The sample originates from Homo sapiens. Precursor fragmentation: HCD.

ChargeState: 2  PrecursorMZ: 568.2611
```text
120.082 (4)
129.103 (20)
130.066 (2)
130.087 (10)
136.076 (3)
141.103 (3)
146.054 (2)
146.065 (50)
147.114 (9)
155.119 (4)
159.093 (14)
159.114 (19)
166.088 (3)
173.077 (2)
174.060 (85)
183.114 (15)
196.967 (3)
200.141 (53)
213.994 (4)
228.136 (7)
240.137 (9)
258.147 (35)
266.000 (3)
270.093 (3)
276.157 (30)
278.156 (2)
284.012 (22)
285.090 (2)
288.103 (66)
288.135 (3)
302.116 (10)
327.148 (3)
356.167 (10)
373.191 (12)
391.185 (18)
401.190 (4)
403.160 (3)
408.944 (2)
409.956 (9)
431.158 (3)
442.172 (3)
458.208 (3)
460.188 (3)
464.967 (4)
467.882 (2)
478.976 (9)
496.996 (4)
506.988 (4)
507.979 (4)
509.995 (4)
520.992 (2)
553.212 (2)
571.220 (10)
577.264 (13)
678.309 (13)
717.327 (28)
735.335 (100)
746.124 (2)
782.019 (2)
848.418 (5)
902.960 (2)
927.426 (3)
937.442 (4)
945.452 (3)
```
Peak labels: 147.114: y1, 276.157: y2, 391.185: y3, 577.264: y4, 678.309: y5, 735.335: y6, 848.418: y7, 174.060: b1, 288.103: b2, 401.190: b3, 458.208: b4, 129.103: y1-H2O, 130.087: y1-NH3, 258.147: y2-H2O, 717.327: y6-H2O, 270.093: b2-H2O, 146.065: a1, 373.191: a3, 200.141: internal NI-CO, 228.136: internal NI, 288.135: internal TW, 302.116: internal WD, 431.158: internal WDE, 460.188: internal GTWD, 159.093: immonium W
Interpretation: [Acetyl]-MNIGTWDEK
Posterior probability: 99%
Chemical formula: C49H74N12O17S; Calculated mass: 1134.5016 Da; Precursor mass error: +5.4 ppm; Protein match: YTH domain-containing family protein 3 (YTHDF3, Q7Z739); Position in protein: 274-282; Organism: Homo sapiens; Precursor neutral mass: 1134.508 Da